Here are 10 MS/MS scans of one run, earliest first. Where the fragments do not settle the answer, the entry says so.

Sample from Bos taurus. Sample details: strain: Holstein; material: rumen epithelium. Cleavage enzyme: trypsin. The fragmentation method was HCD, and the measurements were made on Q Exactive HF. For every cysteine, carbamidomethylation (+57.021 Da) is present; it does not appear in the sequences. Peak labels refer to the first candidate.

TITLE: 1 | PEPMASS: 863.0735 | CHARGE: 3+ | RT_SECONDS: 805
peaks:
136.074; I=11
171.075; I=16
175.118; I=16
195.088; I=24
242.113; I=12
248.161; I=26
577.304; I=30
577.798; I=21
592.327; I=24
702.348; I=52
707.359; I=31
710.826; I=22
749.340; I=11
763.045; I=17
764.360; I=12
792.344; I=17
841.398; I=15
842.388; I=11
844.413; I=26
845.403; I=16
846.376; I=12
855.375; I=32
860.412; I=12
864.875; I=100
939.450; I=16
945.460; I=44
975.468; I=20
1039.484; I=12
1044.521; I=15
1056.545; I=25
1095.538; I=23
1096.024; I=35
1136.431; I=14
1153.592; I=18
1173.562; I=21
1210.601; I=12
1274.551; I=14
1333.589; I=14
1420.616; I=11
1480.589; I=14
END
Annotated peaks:
- y1 +R, 175.12
- y10, 1056.55
- y11 +P, 1153.59
- y11^2, 577.30
- y12 +G, 1210.60
- y21^2, 939.45
- y25^2, 1095.54
- b11-18, 846.38
Candidates, best first: {"GEGGPP[+15.9949]GAAGPAGGSGP[+15.9949]AGPP[+15.9949]GP[+15.9949]QGVKGER": 0.15, "GEGGPP[+15.9949]GAAGP[+15.9949]AGGSGPAGPP[+15.9949]GP[+15.9949]QGVKGER": 0.15, "other": 0.70}
The fragments leave the site open.

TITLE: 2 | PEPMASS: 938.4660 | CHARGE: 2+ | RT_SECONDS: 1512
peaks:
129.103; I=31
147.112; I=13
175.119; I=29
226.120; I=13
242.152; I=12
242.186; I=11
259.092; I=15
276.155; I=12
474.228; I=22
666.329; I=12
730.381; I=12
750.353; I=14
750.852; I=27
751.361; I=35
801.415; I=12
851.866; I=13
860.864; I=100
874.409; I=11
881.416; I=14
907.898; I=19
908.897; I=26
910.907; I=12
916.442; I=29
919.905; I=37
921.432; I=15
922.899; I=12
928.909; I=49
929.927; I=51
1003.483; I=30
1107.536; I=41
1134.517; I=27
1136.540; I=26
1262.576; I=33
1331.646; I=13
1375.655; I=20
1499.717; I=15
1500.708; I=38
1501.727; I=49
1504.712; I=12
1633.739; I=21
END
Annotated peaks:
- y1 +R, 175.12
- y6, 801.42
- y7 +D, 916.44
- y8 +S, 1003.48
- y9 +M, 1134.52
- y10 +Q, 1262.58
- y11 +L, 1375.66
- y12 +E, 1504.71
- y13 +E, 1633.74
- y14^2 +K, 881.42
- b2 +LK, 242.19
Candidates, best first: {"LKEELQMSDEQLQQR selected as M+1": 0.99}

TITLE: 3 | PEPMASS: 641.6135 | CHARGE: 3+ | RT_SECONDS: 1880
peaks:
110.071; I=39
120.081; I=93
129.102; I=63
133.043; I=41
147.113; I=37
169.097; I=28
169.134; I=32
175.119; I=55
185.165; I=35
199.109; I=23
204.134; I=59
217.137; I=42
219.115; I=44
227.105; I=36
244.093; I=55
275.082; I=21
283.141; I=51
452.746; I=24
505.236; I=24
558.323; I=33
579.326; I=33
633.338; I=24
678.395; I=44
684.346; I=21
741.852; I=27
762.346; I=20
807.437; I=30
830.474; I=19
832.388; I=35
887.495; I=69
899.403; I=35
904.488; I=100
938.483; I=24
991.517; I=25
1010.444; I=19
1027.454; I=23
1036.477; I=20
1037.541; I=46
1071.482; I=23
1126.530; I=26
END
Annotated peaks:
- y1 +R, 175.12
- y4 +QYI, 579.33
- y5 +V, 678.40
- y6 +E, 807.44
- y7 +P, 904.49
- y7^2, 452.75
- y8 +S, 991.52
- b2 +DQ, 244.09
- imm(C(cam)), 133.04
Candidates, best first: {"DQDEGPECSPEVQYIR selected as M+1": 0.90}

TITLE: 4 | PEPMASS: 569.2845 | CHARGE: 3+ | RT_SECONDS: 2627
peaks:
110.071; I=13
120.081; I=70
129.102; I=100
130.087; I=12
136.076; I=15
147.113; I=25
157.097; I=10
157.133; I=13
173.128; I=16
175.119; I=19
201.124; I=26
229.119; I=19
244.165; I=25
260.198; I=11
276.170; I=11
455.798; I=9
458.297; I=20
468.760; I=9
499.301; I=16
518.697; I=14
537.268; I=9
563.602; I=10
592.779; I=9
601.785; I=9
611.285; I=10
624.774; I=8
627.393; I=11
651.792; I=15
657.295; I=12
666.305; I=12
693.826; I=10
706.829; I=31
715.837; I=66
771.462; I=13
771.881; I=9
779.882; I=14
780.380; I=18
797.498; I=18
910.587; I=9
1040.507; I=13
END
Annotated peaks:
- y1 +K, 147.11
- y2 +L, 260.20
- y4 +PT, 458.30
- y9^2, 537.27
- y10^2 +E, 601.79
- y11^2 +E, 666.31
- y12^2 +V, 715.84
- y13^2 +K, 779.88
- b2 +FK, 276.17
- b8^2, 518.70
- b10^2 +LV, 624.77
- b13^2 +PTL, 780.38
- y1-18, 129.10
- y1-17, 130.09
- y10-18^2, 592.78
- y11-18^2, 657.30
- y12-18^2, 706.83
- p-17^3, 563.60
- internal VE-28, 201.12
- internal VE, 229.12
- imm(F), 120.08
- imm(Y), 136.08
Candidates, best first: {"FKVEESYDLVPTLK and a calcium ion in place of two protons (+37.947 Da), position not fixed by the fragments": 0.90}

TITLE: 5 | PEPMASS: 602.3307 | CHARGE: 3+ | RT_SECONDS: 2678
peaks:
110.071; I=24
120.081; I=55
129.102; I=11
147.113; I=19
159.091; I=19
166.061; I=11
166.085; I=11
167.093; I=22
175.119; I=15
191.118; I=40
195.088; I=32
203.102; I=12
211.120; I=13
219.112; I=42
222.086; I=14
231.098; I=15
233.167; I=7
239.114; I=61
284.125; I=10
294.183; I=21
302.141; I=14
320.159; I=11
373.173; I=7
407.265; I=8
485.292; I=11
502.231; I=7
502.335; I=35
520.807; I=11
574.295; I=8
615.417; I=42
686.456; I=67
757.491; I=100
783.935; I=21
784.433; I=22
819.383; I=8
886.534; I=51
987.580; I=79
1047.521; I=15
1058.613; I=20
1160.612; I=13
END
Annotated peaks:
- y1 +K, 147.11
- y2 +F, 294.18
- y3 +I, 407.27
- y13^2, 783.94
- b2 +TH, 239.11
- y1-18, 129.10
- y4-18, 502.34
- a2, 211.12
- internal PPLHE, 574.30
- imm(H), 110.07
- imm(F), 120.08
- imm(W), 159.09
- y13^2 M+1, 784.43
Candidates, best first: {"THPPLHESVTWIIFK": 0.70, "other": 0.30}

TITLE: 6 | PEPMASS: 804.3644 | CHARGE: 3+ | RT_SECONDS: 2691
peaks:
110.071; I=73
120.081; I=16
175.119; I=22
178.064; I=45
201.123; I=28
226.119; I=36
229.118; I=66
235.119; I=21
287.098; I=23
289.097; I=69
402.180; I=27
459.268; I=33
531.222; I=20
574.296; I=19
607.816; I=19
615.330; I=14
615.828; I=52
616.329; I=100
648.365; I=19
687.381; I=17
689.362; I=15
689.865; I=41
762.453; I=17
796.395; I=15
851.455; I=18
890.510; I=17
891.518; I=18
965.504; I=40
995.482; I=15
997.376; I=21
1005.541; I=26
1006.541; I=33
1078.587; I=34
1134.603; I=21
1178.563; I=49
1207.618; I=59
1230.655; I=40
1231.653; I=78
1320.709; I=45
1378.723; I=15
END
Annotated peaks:
- y1 +R, 175.12
- y5, 459.27
- y6 +N[+0.9840], 574.30
- y7 +L, 687.38
- y11, 1178.56
- b2 +HP, 235.12
- b8, 997.38
- imm(H), 110.07
Candidates, best first: {"HPDEMSWNHVSMCILN[+0.9840]GGGIR": 0.90}

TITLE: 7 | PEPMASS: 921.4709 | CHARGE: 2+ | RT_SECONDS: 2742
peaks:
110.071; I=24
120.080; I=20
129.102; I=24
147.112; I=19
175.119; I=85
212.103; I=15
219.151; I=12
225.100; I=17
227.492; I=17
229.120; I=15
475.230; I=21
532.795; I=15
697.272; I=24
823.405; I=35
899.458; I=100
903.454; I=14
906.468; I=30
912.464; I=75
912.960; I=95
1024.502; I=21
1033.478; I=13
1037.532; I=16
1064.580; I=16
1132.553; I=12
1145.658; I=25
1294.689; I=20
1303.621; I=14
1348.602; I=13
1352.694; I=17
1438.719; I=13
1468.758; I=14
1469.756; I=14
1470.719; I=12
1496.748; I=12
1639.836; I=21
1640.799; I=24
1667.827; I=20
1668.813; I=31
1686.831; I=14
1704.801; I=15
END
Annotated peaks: no assignments
Candidates, best first: none found

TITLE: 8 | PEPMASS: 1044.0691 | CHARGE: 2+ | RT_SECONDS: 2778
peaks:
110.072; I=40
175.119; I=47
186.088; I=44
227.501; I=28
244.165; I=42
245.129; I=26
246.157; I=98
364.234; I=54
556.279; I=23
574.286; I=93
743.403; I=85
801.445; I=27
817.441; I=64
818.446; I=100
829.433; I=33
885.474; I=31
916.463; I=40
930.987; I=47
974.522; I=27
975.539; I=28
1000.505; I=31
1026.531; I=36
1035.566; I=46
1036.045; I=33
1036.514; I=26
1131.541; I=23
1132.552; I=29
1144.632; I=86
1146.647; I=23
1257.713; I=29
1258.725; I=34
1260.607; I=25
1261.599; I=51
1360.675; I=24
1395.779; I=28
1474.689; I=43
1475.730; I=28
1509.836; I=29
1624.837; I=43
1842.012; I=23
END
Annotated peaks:
- y1 +R, 175.12
- y2 +A, 246.16
- y10, 974.52
- y12 +GI, 1144.63
- y13 +I, 1257.71
- y16 +DN[+0.9840]H, 1624.84
- y18^2 +HV, 930.99
- b3 +ILH, 364.23
- b9, 1000.51
- b18, 1842.01
- p-17^2, 1035.57
- imm(H), 110.07
- y13 M+1, 1258.73
Candidates, best first: {"ILHVDN[+0.9840]HIGISIAGLTADAR": 0.80, "other": 0.20}

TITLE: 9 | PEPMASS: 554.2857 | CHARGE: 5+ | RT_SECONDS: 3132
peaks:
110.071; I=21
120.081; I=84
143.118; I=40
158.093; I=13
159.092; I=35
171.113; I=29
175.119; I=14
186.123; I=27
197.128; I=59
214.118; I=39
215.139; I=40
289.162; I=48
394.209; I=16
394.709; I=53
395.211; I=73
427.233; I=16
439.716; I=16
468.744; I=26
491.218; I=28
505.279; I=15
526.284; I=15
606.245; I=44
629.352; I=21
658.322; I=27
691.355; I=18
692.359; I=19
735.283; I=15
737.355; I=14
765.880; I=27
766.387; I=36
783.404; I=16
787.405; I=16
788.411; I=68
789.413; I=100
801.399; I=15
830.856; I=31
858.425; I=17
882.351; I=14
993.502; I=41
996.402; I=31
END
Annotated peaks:
- y1 +R, 175.12
- y5, 629.35
- y7^3 +VH, 289.16
- y14^2, 765.88
- y15^2 +A, 801.40
- y16^2 +N, 858.43
- b2 +GL, 171.11
- y1-17, 158.09
- a2, 143.12
- internal PESVI, 526.28
- imm(H), 110.07
- imm(F), 120.08
- imm(W), 159.09
- y14^2 M+1, 766.39
Candidates, best first: {"GLPESVIWAVNAGGEAHVDVHGIHFR": 0.90}

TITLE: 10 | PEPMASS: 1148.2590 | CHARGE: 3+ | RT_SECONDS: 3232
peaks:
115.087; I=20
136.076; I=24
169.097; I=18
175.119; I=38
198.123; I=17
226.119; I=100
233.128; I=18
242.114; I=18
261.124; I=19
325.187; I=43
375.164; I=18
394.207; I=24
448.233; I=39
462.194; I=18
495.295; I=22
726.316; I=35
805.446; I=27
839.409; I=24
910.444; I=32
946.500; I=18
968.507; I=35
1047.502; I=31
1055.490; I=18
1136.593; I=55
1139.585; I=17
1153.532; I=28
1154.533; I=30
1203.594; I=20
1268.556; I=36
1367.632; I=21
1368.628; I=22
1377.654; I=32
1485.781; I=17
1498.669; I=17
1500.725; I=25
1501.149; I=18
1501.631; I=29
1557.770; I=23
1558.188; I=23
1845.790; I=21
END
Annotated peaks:
- y1 +R, 175.12
- y9, 1047.50
- y11 +GV, 1203.59
- y13 +SS, 1377.65
- b6, 495.30
- b23-18^2, 1139.59
- imm(Y), 136.08
Candidates, best first: {"ALPAAAIEGPAYN[+0.9840]RALSRQLSSGVSEIQQTADR selected as M+1": 0.30, "ALPAAAIEGPAYNRALSRQLSSGVSEIQQTADR selected as M+2": 0.15, "ALPAAAIEGPAYNRALSRQ[+0.9840]LSSGVSEIQQTADR selected as M+1": 0.10, "other": 0.45}
Deamidation and a 13C precursor both add about 1 Da.